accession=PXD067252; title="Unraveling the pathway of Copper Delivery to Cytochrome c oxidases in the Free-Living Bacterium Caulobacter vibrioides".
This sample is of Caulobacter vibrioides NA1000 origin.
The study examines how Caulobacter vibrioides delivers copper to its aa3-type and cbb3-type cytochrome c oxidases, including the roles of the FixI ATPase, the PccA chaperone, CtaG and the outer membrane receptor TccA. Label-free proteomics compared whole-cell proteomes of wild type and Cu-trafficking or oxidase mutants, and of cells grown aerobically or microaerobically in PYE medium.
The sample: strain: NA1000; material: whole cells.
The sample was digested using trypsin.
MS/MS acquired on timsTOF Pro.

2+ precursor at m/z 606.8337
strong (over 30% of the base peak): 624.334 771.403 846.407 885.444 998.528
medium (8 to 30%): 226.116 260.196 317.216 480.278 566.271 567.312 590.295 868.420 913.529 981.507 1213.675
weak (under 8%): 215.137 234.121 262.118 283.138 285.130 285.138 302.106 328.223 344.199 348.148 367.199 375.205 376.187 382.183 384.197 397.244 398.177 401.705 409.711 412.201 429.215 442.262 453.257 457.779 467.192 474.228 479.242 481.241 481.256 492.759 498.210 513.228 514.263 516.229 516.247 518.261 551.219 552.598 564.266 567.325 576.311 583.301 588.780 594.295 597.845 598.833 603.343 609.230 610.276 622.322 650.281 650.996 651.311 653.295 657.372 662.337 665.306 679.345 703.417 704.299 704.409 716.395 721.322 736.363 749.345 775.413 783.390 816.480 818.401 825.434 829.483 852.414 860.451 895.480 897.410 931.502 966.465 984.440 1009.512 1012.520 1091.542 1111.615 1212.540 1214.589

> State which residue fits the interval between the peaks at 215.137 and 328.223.
Peak-to-peak difference 113.086; matches leucine or isoleucine (L/I), residue mass 113.084.

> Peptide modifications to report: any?
No, there is none to report.

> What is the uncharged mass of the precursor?
Subtract 1.00728 from the m/z and multiply the result by 2: 1211.653 Da.

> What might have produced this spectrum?
TLLNFGSYGLK
Reliability: confident, 99%

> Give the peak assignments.
885.444 is y8; 998.528 is y9; 624.334 is y6; 771.403 is y7; 868.420 is y8-NH3; 567.312 is y5; 317.216 is y3; 480.278 is y4; 260.196 is y2; 981.507 is y9-NH3; 328.223 is b3; 215.137 is b2; 262.118 is int. NF; 375.205 is int. LNF; 442.262 is b4; 1111.615 is y10